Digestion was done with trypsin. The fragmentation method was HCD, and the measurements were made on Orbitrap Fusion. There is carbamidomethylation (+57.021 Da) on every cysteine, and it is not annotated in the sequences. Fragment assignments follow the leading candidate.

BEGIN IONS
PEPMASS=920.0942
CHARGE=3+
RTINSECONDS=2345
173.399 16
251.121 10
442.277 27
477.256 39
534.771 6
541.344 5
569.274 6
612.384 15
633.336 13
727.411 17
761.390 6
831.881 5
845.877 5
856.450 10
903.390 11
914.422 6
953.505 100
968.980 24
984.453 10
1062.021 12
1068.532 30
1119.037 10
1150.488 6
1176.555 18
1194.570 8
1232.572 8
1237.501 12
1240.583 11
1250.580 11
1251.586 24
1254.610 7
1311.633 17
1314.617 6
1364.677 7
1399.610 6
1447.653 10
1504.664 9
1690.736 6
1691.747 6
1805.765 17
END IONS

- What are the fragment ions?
  y4 (442.277), y5 (541.344), y6 (612.384), y7 (727.411), y8 (856.450), y9 (953.505), y9^2 (477.256), y10 (1068.532), y10^2 (534.771), y11 (1254.610), y12 (1311.633), y14^2 (761.390), y18^2 (968.980), y19^2 (1062.021), y20^2 (1119.037), y21^2 (1176.555), y22^2 (1240.583), b10 (1237.501), b12 (1447.653), b13 (1504.664), b14 (1690.736), b14^2 (845.877), b15 (1805.765), b15^2 (903.390), a2 (251.121), prec-NH3^3 (914.422), internal PLGWD (569.274), b14 isotope (1691.747)

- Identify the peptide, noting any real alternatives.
  MFQDNWGDRSPLGWDPEDAVPVAR (99%)

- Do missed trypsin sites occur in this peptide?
  n = 1; after R9.

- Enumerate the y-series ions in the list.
  y4, y5, y6, y7, y8, y9, y10, y11, y12, y14, y18, y19, y20, y21 and y22.

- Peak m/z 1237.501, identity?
  m/z 1237.501 is b10: the first 10 residues (MFQDNWGDRS), charge 1+.

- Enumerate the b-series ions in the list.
  b10, b12, b13, b14 and b15.